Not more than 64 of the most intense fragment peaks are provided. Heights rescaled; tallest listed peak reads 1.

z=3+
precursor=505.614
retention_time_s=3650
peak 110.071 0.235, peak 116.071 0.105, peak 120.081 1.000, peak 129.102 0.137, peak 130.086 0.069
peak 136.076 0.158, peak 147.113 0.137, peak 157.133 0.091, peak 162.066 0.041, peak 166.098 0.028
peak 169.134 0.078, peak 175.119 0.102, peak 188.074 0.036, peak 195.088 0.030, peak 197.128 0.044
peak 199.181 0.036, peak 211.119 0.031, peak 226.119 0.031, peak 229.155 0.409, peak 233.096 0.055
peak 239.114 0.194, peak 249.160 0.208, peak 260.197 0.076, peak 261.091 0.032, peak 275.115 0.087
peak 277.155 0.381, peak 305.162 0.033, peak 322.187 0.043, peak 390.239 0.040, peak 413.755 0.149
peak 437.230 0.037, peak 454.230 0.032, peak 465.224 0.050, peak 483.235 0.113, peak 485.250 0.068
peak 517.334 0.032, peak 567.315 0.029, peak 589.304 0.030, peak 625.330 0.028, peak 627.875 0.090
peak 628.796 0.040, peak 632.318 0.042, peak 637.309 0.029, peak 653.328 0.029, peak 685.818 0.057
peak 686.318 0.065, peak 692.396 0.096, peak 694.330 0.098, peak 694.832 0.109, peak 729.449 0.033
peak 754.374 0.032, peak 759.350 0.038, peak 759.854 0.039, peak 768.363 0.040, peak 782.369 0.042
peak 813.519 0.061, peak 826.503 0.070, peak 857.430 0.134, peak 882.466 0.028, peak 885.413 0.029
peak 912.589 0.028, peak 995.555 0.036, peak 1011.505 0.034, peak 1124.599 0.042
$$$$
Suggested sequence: MELRPEEIGSIIK, 90%
Calculated mass: 1513.8174 Da
Share of listed intensity explained: 13%
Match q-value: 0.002
Measured neutral mass: 1513.820 Da
Peak identities: 129.102 (y1-H2O) | 130.086 (y1-NH3) | 147.113 (y1) | 233.096 (a2) | 260.197 (y2) | 261.091 (b2) | 305.162 (b5-H2O++) | 517.334 (y5) | 627.875 (y11++) | 692.396 (y12++) | 885.413 (b7)

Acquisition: The protease used was trypsin. Acquired on Orbitrap Exploris 480 with HCD.